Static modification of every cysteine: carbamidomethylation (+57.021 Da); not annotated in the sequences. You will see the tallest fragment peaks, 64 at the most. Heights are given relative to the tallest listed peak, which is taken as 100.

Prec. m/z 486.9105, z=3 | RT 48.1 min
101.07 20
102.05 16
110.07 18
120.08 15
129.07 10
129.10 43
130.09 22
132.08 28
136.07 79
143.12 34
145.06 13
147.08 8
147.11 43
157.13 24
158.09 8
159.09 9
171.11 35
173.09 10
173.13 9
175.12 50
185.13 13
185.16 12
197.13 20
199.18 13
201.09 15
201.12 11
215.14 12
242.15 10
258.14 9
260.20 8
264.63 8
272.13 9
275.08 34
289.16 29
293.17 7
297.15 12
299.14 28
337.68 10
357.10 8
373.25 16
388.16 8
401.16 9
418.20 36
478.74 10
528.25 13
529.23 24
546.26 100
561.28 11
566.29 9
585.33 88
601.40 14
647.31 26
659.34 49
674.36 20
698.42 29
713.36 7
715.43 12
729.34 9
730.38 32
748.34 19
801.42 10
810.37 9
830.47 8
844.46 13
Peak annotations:
  101.07 Imm-Q
  102.05 Imm-E
  143.12 a2
  158.09 y1-NH3
  171.11 b2
  175.12 y1
  242.15 int(ALG)
  264.63 y4-H2O++
  272.13 y2-NH3
  289.16 y2
  401.16 int(LGDD)
  418.20 y3
  528.25 y4-H2O
  529.23 y4-NH3
  546.26 y4
  659.34 y5
  713.36 y6-NH3
  729.34 b8
  730.38 y6
  801.42 y7
ID: VALGDDSAAIQENR
Match probability: 99%
Also possible: -
Calculated monoisotopic mass: 1457.7110 Da | Share of listed intensity explained: 38% | Bond coverage: 8 of 13 | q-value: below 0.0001 | From protein: Aspartate aminotransferase (GOT1, A0A671WT87) | Species: Sparus aurata | Observed mass: 1457.710 Da | Stretches of unproven order: V1-A2, L3-S7

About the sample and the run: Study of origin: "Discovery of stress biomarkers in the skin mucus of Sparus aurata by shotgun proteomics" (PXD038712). Source organism: Sparus aurata. The sample: material: skin mucus; treatment: hypoxia. Digest: trypsin. The peptides were measured on Q Exactive.